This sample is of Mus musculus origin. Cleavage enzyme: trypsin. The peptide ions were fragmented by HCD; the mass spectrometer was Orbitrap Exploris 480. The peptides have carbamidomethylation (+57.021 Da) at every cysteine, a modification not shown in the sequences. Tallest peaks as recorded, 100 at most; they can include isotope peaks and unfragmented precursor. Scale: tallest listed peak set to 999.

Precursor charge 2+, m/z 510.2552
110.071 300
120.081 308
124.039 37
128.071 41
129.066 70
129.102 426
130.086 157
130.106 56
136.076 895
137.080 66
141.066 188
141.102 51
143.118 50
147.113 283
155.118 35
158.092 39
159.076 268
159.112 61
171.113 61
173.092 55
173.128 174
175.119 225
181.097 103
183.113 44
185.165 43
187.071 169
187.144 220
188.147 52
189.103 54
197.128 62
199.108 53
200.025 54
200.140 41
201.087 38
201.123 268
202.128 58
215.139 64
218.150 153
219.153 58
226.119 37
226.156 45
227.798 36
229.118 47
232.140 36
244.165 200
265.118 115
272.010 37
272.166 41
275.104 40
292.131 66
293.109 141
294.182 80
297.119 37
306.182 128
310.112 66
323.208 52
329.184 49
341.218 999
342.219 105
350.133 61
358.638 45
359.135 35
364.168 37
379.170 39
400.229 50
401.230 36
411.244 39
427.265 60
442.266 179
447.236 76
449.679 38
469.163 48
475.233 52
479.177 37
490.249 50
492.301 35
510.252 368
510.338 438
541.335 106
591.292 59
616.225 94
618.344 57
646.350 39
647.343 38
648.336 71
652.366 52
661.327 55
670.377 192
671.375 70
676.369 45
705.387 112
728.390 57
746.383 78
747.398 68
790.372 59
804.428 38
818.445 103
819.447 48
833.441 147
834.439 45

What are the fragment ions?
147.113 [y1 +K]; 244.165 [y2 +P]; 341.218 [y3 +P]; 442.266 [y4 +T]; 541.335 [y5 +V]; 670.377 [y6 +E]; 833.441 [y7 +Y]; 187.071 [b2 +GE]; 350.133 [b3 +Y]; 479.177 [b4 +E]; 129.102 [y1-H2O]; 130.086 [y1-NH3]; 226.156 [y2-H2O]; 323.208 [y3-H2O]; 652.366 [y6-H2O]; 159.076 [a2]; 510.252 [precursor++]; 136.076 [Y immonium]; 130.106 [y1-H2O M+1]; 137.080 [Y immonium M+1]; 342.219 [y3 M+1]; 671.375 [y6 M+1]; 834.439 [y7 M+1]

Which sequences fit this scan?
GEYEVTPPK
Chance of being right: 99%

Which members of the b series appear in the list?
b2, b3 and b4.

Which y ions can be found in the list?
y1, y2, y3, y4, y5, y6 and y7.